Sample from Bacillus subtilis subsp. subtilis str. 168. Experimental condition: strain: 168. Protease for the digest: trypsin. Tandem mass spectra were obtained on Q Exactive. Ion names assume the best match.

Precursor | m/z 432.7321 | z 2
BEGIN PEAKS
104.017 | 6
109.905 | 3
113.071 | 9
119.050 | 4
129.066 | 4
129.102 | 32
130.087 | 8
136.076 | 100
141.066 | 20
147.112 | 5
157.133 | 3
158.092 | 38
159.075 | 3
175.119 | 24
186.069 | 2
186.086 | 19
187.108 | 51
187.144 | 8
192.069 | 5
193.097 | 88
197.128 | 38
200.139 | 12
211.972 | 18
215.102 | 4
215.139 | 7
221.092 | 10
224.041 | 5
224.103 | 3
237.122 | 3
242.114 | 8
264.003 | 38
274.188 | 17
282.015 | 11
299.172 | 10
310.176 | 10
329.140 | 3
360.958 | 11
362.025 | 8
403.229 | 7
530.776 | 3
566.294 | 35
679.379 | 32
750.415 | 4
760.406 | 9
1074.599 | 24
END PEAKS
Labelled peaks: 175.119 is y1, 274.188 is y2, 403.229 is y3, 566.294 is y4, 679.379 is y5, 750.415 is y6, 186.086 is b2, 299.172 is b3, 158.092 is a2, 136.076 is Imm-Y
ID: NALYEVR [0.99]
Mods: none; Formula: C38H61N11O12; Bonds covered: 6 of 6; Protein's organism: Bacillus subtilis; Precursor neutral mass: 863.450 Da